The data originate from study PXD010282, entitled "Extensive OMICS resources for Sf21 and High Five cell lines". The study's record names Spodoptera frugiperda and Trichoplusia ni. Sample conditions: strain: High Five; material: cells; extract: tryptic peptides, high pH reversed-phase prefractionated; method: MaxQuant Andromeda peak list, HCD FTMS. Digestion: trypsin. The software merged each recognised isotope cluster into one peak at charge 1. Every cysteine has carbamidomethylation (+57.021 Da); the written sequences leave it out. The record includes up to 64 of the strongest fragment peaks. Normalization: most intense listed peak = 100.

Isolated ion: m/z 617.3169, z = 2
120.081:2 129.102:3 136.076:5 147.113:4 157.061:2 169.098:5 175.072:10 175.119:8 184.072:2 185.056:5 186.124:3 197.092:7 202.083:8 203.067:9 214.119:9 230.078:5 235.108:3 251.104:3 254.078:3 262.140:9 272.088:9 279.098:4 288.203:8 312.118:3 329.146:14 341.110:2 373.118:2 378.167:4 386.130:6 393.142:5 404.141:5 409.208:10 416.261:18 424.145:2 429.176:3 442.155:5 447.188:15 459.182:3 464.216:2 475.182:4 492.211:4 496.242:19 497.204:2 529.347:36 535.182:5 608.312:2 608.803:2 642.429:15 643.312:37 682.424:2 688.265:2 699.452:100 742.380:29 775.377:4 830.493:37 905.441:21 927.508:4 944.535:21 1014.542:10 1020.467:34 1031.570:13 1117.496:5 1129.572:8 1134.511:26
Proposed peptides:
  DSSNMGLLQLR, 99%
Modified residues: none | Molecular formula: C50H88N16O18S | Matched intensity: 50% | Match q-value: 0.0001 | Measured neutral mass: 1232.619 Da
Annotated peaks: a2 175.072, y1 175.119, int(SN-H2O) 184.072, b2-H2O 185.056, int(SN) 202.083, b2 203.067, b3-H2O 272.088, y2 288.203, b4-H2O 386.130, b4 404.141, y3 416.261, y4 529.347, b5 535.182, p-H2O 2+ 608.312, p-NH3 2+ 608.803, y5 642.429, y6-NH3 682.424, b7-NH3 688.265, y6 699.452, y7 830.493, y8-NH3 927.508, y8 944.535, y9-NH3 1014.542, y9 1031.570